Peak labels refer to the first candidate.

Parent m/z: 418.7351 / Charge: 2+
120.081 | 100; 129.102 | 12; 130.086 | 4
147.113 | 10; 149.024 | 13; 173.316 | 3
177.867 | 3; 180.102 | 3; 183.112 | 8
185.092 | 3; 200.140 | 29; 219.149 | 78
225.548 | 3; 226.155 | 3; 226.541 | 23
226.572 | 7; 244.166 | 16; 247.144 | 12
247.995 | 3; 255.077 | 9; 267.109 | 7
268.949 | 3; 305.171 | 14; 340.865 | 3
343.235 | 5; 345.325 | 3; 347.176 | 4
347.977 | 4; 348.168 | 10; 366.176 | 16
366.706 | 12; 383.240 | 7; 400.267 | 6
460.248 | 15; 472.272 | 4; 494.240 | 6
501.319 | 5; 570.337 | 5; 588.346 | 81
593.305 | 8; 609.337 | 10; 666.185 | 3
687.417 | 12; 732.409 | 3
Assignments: {"129.102": "y1-H2O+", "130.086": "y1-NH3+", "147.113": "y1+", "200.140": "a2+", "226.155": "y2-H2O+", "244.166": "y2+", "305.171": "y5++", "343.235": "y3+", "348.168": "b3-NH3+", "366.176": "internal-HEV", "472.272": "y4+", "494.240": "b4+", "593.305": "b5+", "609.337": "y5+"}
ID: NIHEVPK
How sure: very strong
Competing matches: -
Formula: C37H61N11O11 | Measured neutral mass: 835.456 Da

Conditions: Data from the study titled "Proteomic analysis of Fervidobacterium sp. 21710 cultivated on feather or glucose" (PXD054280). Sample details: organism: Fervidobacterium sp; strain: DSM 21710; genome: CP126500. Enzymatic digestion was performed using trypsin. Mass spectrometer used: Orbitrap Exploris 480.